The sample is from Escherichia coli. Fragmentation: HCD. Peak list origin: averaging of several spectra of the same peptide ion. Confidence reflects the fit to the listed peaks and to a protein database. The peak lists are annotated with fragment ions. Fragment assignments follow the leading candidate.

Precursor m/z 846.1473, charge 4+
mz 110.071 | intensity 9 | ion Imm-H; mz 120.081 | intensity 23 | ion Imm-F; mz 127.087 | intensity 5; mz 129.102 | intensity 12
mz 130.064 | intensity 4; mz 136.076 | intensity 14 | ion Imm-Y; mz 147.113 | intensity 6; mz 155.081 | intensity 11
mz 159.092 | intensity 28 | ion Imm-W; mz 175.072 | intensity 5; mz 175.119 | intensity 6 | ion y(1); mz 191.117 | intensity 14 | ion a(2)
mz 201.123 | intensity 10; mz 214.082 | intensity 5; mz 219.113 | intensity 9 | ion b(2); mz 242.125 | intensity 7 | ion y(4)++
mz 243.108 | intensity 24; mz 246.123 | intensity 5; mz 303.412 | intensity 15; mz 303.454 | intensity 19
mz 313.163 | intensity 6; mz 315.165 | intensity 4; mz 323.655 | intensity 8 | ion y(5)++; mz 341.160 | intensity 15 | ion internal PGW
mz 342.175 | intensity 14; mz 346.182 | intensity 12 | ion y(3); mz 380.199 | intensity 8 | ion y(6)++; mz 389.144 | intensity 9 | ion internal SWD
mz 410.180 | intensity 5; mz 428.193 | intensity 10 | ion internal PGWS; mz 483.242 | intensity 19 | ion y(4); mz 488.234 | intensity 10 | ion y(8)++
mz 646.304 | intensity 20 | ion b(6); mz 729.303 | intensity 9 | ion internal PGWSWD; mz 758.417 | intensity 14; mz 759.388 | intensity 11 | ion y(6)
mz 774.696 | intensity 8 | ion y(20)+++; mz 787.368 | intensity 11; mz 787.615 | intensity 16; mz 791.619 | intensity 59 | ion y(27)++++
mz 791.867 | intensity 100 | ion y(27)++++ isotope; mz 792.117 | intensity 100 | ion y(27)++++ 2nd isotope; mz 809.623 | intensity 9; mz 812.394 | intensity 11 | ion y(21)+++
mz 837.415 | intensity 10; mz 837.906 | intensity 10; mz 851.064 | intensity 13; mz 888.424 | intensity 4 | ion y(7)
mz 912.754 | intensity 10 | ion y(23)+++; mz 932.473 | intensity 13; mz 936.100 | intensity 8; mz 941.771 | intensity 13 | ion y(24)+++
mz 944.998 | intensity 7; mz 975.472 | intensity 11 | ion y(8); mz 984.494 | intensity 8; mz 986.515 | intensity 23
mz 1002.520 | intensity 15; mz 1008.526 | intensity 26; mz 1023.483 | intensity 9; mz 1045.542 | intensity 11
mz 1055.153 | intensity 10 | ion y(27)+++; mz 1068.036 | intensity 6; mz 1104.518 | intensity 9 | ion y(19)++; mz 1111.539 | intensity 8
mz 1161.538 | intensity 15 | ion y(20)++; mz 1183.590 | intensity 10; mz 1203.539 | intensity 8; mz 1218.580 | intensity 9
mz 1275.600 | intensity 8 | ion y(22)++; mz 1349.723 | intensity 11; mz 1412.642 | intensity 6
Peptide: FAPGWSWDINGNVIRSEFTNDSELYHGNR
Estimated probability: 0.99
Modifications: none; Elemental formula: C151H213N43O47; Theoretical neutral mass: 3380.5599 Da; Matched intensity: 59%; Cleavages seen: 14 of 28; Residues whose order the peaks leave open: F1-A2, P3-W5, G11-D21, G27-N28